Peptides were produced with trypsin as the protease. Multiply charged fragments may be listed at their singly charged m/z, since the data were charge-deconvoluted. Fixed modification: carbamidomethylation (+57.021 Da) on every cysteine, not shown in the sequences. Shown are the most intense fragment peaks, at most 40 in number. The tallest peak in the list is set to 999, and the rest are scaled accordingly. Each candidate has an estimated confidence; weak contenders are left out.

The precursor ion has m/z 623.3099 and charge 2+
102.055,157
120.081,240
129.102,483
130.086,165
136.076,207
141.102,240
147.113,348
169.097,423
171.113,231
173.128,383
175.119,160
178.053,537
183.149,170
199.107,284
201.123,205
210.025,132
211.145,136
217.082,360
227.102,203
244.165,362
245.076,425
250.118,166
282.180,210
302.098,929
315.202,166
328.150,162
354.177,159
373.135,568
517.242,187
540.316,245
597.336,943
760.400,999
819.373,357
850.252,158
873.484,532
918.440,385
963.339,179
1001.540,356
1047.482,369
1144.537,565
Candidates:
- DEGALYGPQAPK - near certain
Modifications: none; Formula: C55H84N14O19; Calculated monoisotopic mass: 1244.6037 Da; Bond coverage: 9 of 11; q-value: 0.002; Neutral mass: 1244.605 Da; Stretches of unproven order: D1-E2, P8-Q9
Fragment assignments: 102.055 is imm E | 129.102 is y1-H2O | 130.086 is y1-NH3 | 136.076 is imm Y | 141.102 is internal AP-CO | 147.113 is y1 | 169.097 is internal AP | 217.082 is a2 | 244.165 is y2 | 245.076 is b2 | 302.098 is b3 | 315.202 is y3 | 354.177 is internal GPQA | 373.135 is b4 | 540.316 is y5 | 597.336 is y6 | 760.400 is y7 | 873.484 is y8 | 1001.540 is y10